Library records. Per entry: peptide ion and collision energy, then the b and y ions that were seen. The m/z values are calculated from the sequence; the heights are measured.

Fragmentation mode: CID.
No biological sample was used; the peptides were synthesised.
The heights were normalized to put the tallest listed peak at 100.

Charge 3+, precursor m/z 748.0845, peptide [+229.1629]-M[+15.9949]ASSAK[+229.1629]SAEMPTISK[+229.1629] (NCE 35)
<pre>
734.881 = 100 = b10++
774.492 = 92 = y5
669.360 = 52 = b9++
775.455 = 37 = y10++
933.989 = 37 = b14++
905.533 = 32 = y6
463.308 = 25 = y2
376.276 = 23 = y1
1034.575 = 22 = y7
604.839 = 21 = b8++
693.344 = 15 = b5
576.392 = 12 = y3
854.489 = 12 = y12++
377.206 = 11 = b1
833.931 = 11 = b12++
569.321 = 10 = b7++
677.440 = 10 = y4
890.473 = 10 = b13++
1337.714 = 10 = b9
525.805 = 8 = b6++
622.307 = 8 = b4
898.005 = 7 = y13++
810.973 = 5 = y11++
387.750 = 4 = y5++
448.243 = 4 = b2
783.407 = 4 = b11++
1192.645 = 4 = y9
453.270 = 3 = y6++
535.275 = 3 = b3
596.826 = 3 = y9++
1105.612 = 3 = y8
1468.754 = 3 = b10
288.700 = 1 = y3++
517.791 = 1 = y7++
1050.602 = 1 = b6
1137.634 = 1 = b7
</pre>

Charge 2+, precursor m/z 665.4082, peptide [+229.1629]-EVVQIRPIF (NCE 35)
<pre>
477.800 = 100 = b6++
582.869 = 57 = b8++
685.408 = 48 = b4
971.604 = 37 = y8
359.213 = 34 = b1
872.535 = 31 = y7
458.281 = 28 = b2
557.350 = 28 = b3
798.492 = 26 = b5
773.467 = 17 = y6
526.327 = 10 = b7++
532.324 = 9 = y4
645.408 = 9 = y5
376.223 = 8 = y3
954.593 = 7 = b6
279.170 = 2 = y2
</pre>

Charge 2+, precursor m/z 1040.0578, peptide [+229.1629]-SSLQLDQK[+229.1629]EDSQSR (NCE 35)
<pre>
873.488 = 100 = b6
477.242 = 61 = y4
1206.628 = 39 = y8
645.377 = 21 = b4
1001.547 = 21 = b7
1602.874 = 20 = b10
953.002 = 19 = b13++
603.817 = 12 = y8++
592.269 = 11 = y5
758.461 = 11 = b5
517.318 = 9 = b3
1321.655 = 7 = y9
404.234 = 6 = b2
1078.569 = 6 = y7
1487.847 = 6 = b9
721.311 = 5 = y6
838.444 = 5 = y12++
801.941 = 4 = b10++
1434.739 = 4 = y10
317.202 = 3 = b1
1904.997 = 3 = b13
661.331 = 2 = y9++
845.457 = 2 = b11++
881.960 = 2 = y13++
1358.804 = 2 = b8
1562.797 = 2 = y11
390.210 = 1 = y3
717.873 = 1 = y10++
</pre>

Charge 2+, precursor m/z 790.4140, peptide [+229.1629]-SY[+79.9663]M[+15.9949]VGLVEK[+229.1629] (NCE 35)
<pre>
376.276 = 100 = y1
505.318 = 84 = y2
774.492 = 70 = y5
604.387 = 61 = y3
1204.552 = 56 = b8
1075.510 = 53 = b7
976.441 = 39 = b6
717.471 = 37 = y4
806.336 = 25 = b4
873.561 = 20 = y6
863.357 = 17 = b5
707.267 = 13 = b3
317.202 = 8 = b1
560.232 = 6 = b2
1020.596 = 6 = y7
1263.626 = 6 = y8
359.239 = 2 = y4++
632.317 = 1 = y8++
</pre>

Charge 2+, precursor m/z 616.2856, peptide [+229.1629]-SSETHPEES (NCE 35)
<pre>
771.383 = 100 = b5
563.764 = 80 = b8++
499.243 = 57 = b7++
461.188 = 55 = y4
598.247 = 25 = y5
533.277 = 12 = b3
386.195 = 7 = b5++
634.325 = 7 = b4
699.294 = 7 = y6
434.722 = 3 = b6++
364.135 = 2 = y3
235.092 = 1 = y2
404.234 = 1 = b2
</pre>

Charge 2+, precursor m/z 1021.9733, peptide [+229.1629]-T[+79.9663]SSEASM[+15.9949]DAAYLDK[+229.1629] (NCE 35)
<pre>
909.524 = 100 = y6
376.276 = 62 = y1
1134.422 = 44 = b8
767.450 = 36 = y4
1667.671 = 33 = b13
1329.656 = 26 = y10
1632.762 = 26 = y13
838.487 = 23 = y5
1258.619 = 21 = y9
491.303 = 18 = y2
604.387 = 18 = y3
785.328 = 18 = b5
1276.497 = 18 = b10
411.184 = 15 = b1
714.291 = 15 = b4
1171.587 = 8 = y8
1205.459 = 8 = b9
1439.560 = 8 = b11
1545.730 = 8 = y12
586.297 = 5 = y8++
729.853 = 5 = y11++
1458.698 = 5 = y11
1552.644 = 5 = b12
498.216 = 3 = b2
585.248 = 3 = b3
872.360 = 3 = b6
1024.551 = 3 = y7
</pre>

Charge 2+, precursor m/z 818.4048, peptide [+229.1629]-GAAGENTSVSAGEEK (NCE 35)
<pre>
620.289 = 100 = y6
1016.521 = 67 = b9
462.219 = 38 = y4
615.330 = 38 = b5
917.453 = 38 = b8
1103.553 = 36 = b10
1174.590 = 36 = b11
1360.654 = 28 = b13
719.357 = 23 = y7
729.373 = 23 = b6
1021.480 = 23 = y10
276.155 = 21 = y2
358.229 = 21 = b2
1489.697 = 21 = b14
533.257 = 18 = y5
429.266 = 15 = b3
1231.612 = 15 = b12
806.389 = 13 = y8
830.421 = 13 = b7
486.287 = 8 = b4
1207.544 = 8 = y12
287.192 = 5 = b1
454.222 = 5 = y9++
675.313 = 5 = y14++
907.437 = 5 = y9
</pre>

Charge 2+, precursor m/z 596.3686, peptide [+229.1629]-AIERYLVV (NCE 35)
<pre>
537.829 = 100 = b7++
488.295 = 58 = b6++
350.221 = 22 = b4++
543.334 = 20 = b3
649.403 = 18 = y5
891.530 = 14 = y7
431.753 = 12 = b5++
301.207 = 9 = b1
414.291 = 9 = b2
975.582 = 8 = b6
778.446 = 7 = y6
217.155 = 3 = y2
699.435 = 3 = b4
1074.651 = 2 = b7
862.498 = 1 = b5
</pre>

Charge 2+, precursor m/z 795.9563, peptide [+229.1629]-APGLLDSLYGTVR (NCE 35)
<pre>
1290.705 = 100 = y12
301.207 = 39 = b1
910.463 = 16 = y8
568.366 = 15 = b4
1023.547 = 13 = y9
645.856 = 10 = y12++
681.450 = 10 = b5
996.593 = 10 = b8
595.320 = 7 = y5
883.509 = 6 = b7
1159.656 = 6 = b9
1193.652 = 6 = y11
432.257 = 5 = y4
455.282 = 5 = b3
708.404 = 4 = y6
1136.631 = 4 = y10
1216.677 = 3 = b10
1317.725 = 3 = b11
1416.794 = 3 = b12
274.187 = 2 = y2
375.235 = 2 = y3
398.260 = 2 = b2
354.706 = 1 = y6++
</pre>